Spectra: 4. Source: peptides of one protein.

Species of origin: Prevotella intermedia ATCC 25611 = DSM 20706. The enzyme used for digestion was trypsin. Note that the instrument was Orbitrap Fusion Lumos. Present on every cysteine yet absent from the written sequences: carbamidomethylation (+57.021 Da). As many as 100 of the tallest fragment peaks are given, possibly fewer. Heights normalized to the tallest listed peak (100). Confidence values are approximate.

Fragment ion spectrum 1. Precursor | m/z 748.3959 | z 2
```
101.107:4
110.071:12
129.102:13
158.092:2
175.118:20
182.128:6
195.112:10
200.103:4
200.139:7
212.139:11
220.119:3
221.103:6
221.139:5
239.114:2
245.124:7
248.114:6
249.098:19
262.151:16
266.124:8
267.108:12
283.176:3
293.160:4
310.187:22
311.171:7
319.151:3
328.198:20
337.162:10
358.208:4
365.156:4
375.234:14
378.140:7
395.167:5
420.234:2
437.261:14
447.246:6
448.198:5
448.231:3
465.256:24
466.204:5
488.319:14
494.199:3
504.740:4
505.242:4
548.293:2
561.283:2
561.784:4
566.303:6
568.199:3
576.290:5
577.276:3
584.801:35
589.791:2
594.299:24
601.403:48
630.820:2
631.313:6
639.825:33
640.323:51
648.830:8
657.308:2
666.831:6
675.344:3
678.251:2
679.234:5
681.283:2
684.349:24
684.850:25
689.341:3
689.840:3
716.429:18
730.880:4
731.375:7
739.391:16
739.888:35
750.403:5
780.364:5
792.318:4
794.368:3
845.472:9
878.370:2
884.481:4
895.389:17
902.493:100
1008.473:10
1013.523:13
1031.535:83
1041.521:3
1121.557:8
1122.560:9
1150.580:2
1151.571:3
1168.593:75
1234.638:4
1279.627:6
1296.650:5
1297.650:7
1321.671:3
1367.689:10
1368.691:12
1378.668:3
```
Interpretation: KAQHEGEDIIISR [0.99]
Peak annotations: y1 at 175.12, y2 at 262.15, y3 at 375.23, y4 at 488.32, y5 at 601.40, y6 at 716.43, y7 at 845.47, y8 at 902.49, y9 at 1031.54, y10 at 1168.59, y10(2+) at 584.80, y11 at 1296.65, y11(2+) at 648.83, y12 at 1367.69, y12(2+) at 684.35, b2 at 200.14, b3 at 328.20, b4 at 465.26, b5 at 594.30, b7 at 780.36, b8 at 895.39, b8(2+) at 448.20, b9 at 1008.47, b9(2+) at 504.74, b10 at 1121.56, b10(2+) at 561.28, b11 at 1234.64, b12 at 1321.67, y1-NH3 at 158.09, y2-NH3 at 245.12, y3-NH3 at 358.21, y8-H2O at 884.48, y9-H2O at 1013.52, y10-H2O at 1150.58, y10-NH3 at 1151.57, y11-NH3 at 1279.63, y11-H2O(2+) at 639.83, y11-NH3(2+) at 640.32, y12-H2O(2+) at 675.34, b2-H2O at 182.13, b3-H2O at 310.19, b3-NH3 at 311.17, b4-H2O at 447.25, b4-NH3 at 448.23, b5-H2O at 576.29, b5-NH3 at 577.28, b8-NH3 at 878.37, a1 at 101.11, a4 at 437.26, a5 at 566.30, precursor-H2O(2+) at 739.39, precursor-NH3(2+) at 739.89, AQ internal at 200.10, HE-CO internal at 239.11, HE-H2O internal at 249.10, QH internal at 266.12, HE internal at 267.11, AQH internal at 337.16, QHE internal at 395.17, AQHE internal at 466.20, immonium H at 110.07, b9(2+) M+1 at 505.24, y12(2+) M+1 at 684.85, b10 M+1 at 1122.56, y11 M+1 at 1297.65, y12 M+1 at 1368.69

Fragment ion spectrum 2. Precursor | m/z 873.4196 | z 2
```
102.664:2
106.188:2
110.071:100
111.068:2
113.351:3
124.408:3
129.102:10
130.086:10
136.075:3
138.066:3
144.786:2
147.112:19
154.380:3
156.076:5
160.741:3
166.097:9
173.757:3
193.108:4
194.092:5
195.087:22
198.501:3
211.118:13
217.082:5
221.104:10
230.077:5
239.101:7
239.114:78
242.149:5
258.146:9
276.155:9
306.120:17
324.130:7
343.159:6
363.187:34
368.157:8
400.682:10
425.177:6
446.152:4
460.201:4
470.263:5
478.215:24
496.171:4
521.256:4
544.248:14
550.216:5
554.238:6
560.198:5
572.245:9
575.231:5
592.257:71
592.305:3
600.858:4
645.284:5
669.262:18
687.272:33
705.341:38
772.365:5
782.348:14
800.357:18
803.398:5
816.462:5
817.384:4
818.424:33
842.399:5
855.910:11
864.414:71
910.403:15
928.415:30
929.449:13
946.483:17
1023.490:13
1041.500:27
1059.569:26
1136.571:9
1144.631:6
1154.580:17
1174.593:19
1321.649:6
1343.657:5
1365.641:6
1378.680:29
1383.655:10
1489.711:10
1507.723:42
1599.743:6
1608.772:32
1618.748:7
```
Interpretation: HTEGFDIQLINDSEK [0.99]
Peak annotations: y1 at 147.11, y2 at 276.16, y3 at 363.19, y4 at 478.22, y5 at 592.26, y6 at 705.34, y7 at 818.42, y8 at 946.48, y9 at 1059.57, y10 at 1174.59, y12 at 1378.68, y13 at 1507.72, y14 at 1608.77, b2 at 239.11, b3 at 368.16, b4 at 425.18, b5 at 572.25, b6 at 687.27, b7 at 800.36, b7(2+) at 400.68, b8 at 928.42, b9 at 1041.50, b9(2+) at 521.26, b10 at 1154.58, b12 at 1383.66, y1-H2O at 129.10, y1-NH3 at 130.09, y2-H2O at 258.15, y4-H2O at 460.20, y5-NH3 at 575.23, y8-NH3 at 929.45, y13-H2O at 1489.71, b2-H2O at 221.10, b5-H2O at 554.24, b6-H2O at 669.26, b7-H2O at 782.35, b8-H2O at 910.40, b9-H2O at 1023.49, b10-H2O at 1136.57, b12-H2O at 1365.64, a2 at 211.12, a5 at 544.25, a7 at 772.37, precursor-H2O(2+) at 864.41, SE internal at 217.08, ND internal at 230.08, IQ internal at 242.15, IND internal at 343.16, NDSE internal at 446.15, DIQL internal at 470.26, immonium H at 110.07

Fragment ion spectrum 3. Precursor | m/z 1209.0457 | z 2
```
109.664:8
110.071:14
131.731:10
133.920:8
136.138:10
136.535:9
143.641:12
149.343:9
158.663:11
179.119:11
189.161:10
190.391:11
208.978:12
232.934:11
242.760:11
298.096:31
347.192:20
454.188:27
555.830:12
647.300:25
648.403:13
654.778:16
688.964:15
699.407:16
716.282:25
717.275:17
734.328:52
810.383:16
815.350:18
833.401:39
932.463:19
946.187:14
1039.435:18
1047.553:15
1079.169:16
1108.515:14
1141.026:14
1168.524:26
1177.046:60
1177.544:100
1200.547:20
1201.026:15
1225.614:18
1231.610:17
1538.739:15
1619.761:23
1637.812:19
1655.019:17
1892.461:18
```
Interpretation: HCGVFDVSHM(+15.99)GEIVVSGNEAEK [0.99]
Peak annotations: y3 at 347.19, y6 at 647.30, y7 at 734.33, y8 at 833.40, y9 at 932.46, y12 at 1231.61, b2 at 298.10, b4 at 454.19, b6 at 716.28, b7 at 815.35, b9 at 1039.44, y15-CH4SO at 1538.74, y16-CH4SO at 1637.81, b15-CH4SO at 1619.76, precursor-CH4SO(2+) at 1177.05, immonium H at 110.07, precursor-CH4SO(2+) M+1 at 1177.54

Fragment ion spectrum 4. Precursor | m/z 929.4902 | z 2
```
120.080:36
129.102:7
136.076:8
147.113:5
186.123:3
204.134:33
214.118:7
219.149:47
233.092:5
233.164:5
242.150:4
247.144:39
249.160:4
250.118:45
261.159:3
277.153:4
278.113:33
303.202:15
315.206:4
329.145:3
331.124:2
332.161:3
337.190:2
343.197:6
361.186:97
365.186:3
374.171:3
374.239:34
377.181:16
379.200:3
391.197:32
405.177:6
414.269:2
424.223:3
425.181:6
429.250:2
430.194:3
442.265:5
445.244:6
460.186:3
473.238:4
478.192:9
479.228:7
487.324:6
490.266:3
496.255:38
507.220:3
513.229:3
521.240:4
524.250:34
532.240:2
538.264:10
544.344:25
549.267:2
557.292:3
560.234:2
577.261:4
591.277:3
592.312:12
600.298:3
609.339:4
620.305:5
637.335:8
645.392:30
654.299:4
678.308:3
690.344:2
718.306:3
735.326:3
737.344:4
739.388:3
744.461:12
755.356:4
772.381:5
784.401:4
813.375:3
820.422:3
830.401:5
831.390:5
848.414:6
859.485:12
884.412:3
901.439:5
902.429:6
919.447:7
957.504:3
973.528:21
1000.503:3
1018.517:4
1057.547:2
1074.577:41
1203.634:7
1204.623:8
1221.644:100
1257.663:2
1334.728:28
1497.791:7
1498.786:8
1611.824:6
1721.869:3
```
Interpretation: FVNYIFTNDVTGLAVGK [0.99]
Peak annotations: y1 at 147.11, y2 at 204.13, y3 at 303.20, y4 at 374.24, y5 at 487.32, y6 at 544.34, y7 at 645.39, y8 at 744.46, y9 at 859.49, y10 at 973.53, y11 at 1074.58, y12 at 1221.64, y13 at 1334.73, y14 at 1497.79, y15 at 1611.82, b2 at 247.14, b3 at 361.19, b4 at 524.25, b5 at 637.34, b6 at 784.40, y1-H2O at 129.10, y2-H2O at 186.12, y11-NH3 at 1057.55, y12-H2O at 1203.63, y12-NH3 at 1204.62, b4-NH3 at 507.22, b5-NH3 at 620.31, a2 at 219.15, a4 at 496.26, a5 at 609.34, VN internal at 214.12, IF-CO internal at 233.16, GLA internal at 242.15, YI-CO internal at 249.16, NY-CO internal at 250.12, IF internal at 261.16, YI internal at 277.15, NY internal at 278.11, NDV internal at 329.15, TND internal at 331.12, TGLA internal at 343.20, VNY internal at 377.18, NYI internal at 391.20, YIF internal at 424.22, TNDV internal at 430.19, FTND internal at 478.19, VNYI internal at 490.27, NYIF internal at 538.26, immonium F at 120.08, immonium Y at 136.08, y14 M+1 at 1498.79

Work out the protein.
Aminomethyltransferase (gcvT, A0A246ET92).

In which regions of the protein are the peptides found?
HCGVFDVSHMGEIVVSGNEAEK (44-65), FVNYIFTNDVTGLAVGK (66-82), HTEGFDIQLINDSEK (128-142), KAQHEGEDIIISR (175-187).

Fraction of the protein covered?
Out of 361 residues, 67; that is 19%.